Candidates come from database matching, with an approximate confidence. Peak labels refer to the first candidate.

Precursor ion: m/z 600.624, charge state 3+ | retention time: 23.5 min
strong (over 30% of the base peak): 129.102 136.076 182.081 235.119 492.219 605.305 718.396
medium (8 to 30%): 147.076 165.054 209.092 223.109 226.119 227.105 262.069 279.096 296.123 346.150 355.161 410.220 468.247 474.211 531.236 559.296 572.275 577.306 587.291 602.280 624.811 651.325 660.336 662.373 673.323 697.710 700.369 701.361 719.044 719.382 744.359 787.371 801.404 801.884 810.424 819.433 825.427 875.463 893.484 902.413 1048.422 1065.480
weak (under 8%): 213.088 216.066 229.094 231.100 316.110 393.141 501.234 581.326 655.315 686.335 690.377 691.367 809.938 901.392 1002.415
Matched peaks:
182.081 y1
296.123 y2
235.119 b2
492.219 b4
605.305 b5
718.396 b6
819.433 b7
410.220 b7^2
624.811 b11^2
660.336 b12^2
279.096 y2-NH3
393.141 y3-NH3
346.150 b3-H2O
474.211 b4-H2O
587.291 b5-H2O
700.369 b6-H2O
701.361 b6-NH3
651.325 b12-H2O^2
744.359 b14-NH3^2
577.306 a5
229.094 int(NN)
355.161 int(PEQ)
468.247 int(PEQL)
581.326 int(PEQLI)
136.076 Y immonium
Proposed sequence: HPEQLITGKEDAANNY (99%)
Modified residues: none
Monoisotopic mass: 1798.8486 Da
Explained intensity: 53%
Bonds covered: 9 of 15
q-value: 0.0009
Order not fixed by the main ion series: H1-P2, E3-Q4, G8-D11, A13-N14

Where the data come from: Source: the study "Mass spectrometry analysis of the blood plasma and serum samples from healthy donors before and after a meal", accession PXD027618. Sampled organism(s): Homo sapiens. Conditions of this sample: material: blood serum; clinical group: healthy; extract: endogenous peptides (below 10 kDa ultrafiltrate, C18 desalted). Digestion protocol: none (no protease). Instrument = Q Exactive HF.